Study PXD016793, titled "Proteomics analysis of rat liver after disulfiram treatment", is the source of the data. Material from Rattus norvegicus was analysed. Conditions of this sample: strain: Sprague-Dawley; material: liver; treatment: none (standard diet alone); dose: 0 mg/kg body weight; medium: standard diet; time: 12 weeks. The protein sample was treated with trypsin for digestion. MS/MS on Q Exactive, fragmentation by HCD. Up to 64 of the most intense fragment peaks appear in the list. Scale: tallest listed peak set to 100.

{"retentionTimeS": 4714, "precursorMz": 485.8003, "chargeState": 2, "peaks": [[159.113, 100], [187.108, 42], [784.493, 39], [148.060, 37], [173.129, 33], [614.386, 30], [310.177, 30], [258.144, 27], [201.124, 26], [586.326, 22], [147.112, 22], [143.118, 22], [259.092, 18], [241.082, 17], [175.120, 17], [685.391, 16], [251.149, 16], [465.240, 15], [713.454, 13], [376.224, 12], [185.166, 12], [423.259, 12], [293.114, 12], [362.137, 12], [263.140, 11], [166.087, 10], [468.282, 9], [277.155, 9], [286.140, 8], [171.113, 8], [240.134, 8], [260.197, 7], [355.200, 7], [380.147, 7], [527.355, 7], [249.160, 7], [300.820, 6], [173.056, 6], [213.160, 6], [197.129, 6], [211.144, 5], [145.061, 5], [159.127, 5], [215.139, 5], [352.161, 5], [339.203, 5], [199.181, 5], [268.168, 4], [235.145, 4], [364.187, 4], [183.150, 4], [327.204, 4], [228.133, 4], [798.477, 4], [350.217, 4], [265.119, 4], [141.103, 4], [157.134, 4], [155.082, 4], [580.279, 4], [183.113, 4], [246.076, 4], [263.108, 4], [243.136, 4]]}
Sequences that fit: {"SVAVSGPLLK": "very strong, 99%"}
Mods: none | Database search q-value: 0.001 | Protein match: Patatin-like phospholipase domain-containing protein 7 (Pnpla7, Q5BK26) | Species: Rattus norvegicus | Measured neutral mass: 969.586 Da | Residues whose order the peaks leave open: S1-V2, G6-L8
Peaks accounted for: 147.112 -> y1 +K, 260.197 -> y2 +L, 527.355 -> y5 +GPL, 614.386 -> y6 +S, 713.454 -> y7 +V, 784.493 -> y8 +A, 187.108 -> b2 +SV, 258.144 -> b3 +A, 240.134 -> b3-H2O, 339.203 -> b4-H2O, 159.113 -> a2, 355.200 -> int. SGPL
Probably mixed in: GDIVYIYK (2+, m/z 485.77): 173.056 -> b2, 286.140 -> b3, 310.177 -> y2, 423.259 -> y3, 586.326 -> y4, 685.391 -> y5, 798.477 -> y6